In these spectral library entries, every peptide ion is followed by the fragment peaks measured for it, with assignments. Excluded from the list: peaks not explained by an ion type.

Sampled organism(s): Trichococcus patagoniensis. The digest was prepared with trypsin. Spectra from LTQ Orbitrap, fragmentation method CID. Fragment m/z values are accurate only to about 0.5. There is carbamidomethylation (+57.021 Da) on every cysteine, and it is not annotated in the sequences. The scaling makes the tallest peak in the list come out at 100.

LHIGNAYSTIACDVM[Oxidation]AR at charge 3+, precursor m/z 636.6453
mz[246.0] = 18 (y2)
mz[384.1] = 14 (y6++)
mz[393.1] = 53 (y3)
mz[476.0] = 20 (y8++)
mz[492.1] = 25 (y4)
mz[526.7] = 38 (y9++ or b10-H2O++)
mz[535.3] = 24 (b5)
mz[651.8] = 23 (y11++ or b12++)
mz[758.4] = 16 (b14++)
mz[767.1] = 100 (y6)
mz[768.1] = 20 (y6 isotope)
mz[829.4] = 27 (y15++)
mz[838.2] = 67 (y7)
mz[951.4] = 24 (y8)
Conf.: 99%